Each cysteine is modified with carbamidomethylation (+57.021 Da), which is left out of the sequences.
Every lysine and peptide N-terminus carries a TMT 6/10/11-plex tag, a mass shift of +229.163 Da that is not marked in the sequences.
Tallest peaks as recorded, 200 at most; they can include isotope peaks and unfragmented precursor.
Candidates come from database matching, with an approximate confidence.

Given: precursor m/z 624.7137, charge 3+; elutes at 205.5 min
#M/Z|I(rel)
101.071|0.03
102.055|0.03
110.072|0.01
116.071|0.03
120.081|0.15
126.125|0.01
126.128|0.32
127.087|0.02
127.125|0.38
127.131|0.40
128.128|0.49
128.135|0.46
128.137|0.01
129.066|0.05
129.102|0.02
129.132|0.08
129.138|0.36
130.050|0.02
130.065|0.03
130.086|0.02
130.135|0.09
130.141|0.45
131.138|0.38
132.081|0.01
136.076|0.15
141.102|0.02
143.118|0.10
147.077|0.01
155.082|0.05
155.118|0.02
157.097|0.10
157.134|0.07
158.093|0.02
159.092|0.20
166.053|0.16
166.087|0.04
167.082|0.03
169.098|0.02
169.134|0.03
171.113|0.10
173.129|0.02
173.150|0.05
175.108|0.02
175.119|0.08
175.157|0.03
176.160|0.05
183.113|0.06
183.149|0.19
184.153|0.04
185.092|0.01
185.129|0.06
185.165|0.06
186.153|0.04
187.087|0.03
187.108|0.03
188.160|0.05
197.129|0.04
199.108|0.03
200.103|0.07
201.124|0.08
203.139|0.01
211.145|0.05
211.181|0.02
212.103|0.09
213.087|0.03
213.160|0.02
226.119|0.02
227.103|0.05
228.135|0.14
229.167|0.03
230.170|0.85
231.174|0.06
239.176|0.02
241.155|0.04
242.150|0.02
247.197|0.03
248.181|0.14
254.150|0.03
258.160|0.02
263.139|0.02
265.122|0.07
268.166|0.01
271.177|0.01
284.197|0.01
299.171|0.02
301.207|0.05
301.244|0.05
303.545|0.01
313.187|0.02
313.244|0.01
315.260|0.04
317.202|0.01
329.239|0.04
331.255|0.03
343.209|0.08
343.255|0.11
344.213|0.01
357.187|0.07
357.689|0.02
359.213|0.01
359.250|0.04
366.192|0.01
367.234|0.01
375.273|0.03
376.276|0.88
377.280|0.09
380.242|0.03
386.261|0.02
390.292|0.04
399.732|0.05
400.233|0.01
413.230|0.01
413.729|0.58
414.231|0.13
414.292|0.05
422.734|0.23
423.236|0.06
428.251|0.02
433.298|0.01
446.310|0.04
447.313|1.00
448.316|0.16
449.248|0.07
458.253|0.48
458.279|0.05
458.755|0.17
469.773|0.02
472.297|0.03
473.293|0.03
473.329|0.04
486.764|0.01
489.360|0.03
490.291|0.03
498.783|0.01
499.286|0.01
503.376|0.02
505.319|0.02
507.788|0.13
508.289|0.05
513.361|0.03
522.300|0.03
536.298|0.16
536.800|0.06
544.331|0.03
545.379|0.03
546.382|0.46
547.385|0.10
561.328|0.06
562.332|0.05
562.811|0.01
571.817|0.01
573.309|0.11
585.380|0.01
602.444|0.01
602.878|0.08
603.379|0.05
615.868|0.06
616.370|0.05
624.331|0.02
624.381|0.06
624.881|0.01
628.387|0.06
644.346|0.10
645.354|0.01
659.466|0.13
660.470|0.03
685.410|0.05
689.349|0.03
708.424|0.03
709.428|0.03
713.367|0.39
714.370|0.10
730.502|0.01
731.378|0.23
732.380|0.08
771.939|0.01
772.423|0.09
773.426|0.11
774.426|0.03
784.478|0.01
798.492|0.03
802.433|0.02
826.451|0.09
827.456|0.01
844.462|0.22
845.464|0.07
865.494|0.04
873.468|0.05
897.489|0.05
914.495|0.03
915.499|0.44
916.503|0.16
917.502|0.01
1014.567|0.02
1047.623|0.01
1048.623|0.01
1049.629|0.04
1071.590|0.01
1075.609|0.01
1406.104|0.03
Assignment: LDDASLAVGAALVAK (0.99)
Chemical formula: C78[13C]8H148N18[15N]2O25; Calculated mass: 1871.1134 Da; Precursor error: +3.2 ppm; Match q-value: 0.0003; Protein match: Uncharacterized protein (EHUX00137_LOCUS31791, A0A7S3T3V7); Protein's organism: Emiliania huxleyi; Observed mass: 1871.119 Da; Order taken from the database: none
Peak annotations:
y2 447.313
y1 376.276
whole tag 230.170
tag reporter 128.128
tag reporter 128.135
y3 546.382
tag reporter 130.141
b7 915.499
tag reporter 127.131
b5-H2O 713.367
tag reporter 131.138
tag reporter 127.125
tag reporter 129.138
tag reporter 126.128
b5 731.378
b6 844.462
y2 isotope 448.316
b7 isotope 916.503
internal-AVG 228.135
y4 659.466
b1 343.255
b3 573.309
b4 644.346
b5-H2O isotope 714.370
y3 isotope 547.385
y1 isotope 377.280
tag reporter 130.135
b6-H2O 826.451
tag reporter 129.132
b5 isotope 732.380
internal-GAA 200.103
b6 isotope 845.464
whole tag isotope 231.174
b7-H2O 897.489
b2 458.279
y1-NH3 359.250
a1 315.260
y4 isotope 660.470
internal-GAAL 313.187
internal-AVGA 299.171
b8 1014.567
b7 2nd isotope 917.502
b9 1071.590
b6-H2O isotope 827.456
y5 730.502
tag reporter 128.137
internal-LAV 284.197
tag reporter 126.125
b4 isotope 645.354

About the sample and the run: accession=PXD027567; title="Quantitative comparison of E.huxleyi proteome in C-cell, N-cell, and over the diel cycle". The sample was taken from Emiliania huxleyi. Protease for the digest: trypsin. MS instrument: Q Exactive HF | fragmentation: HCD.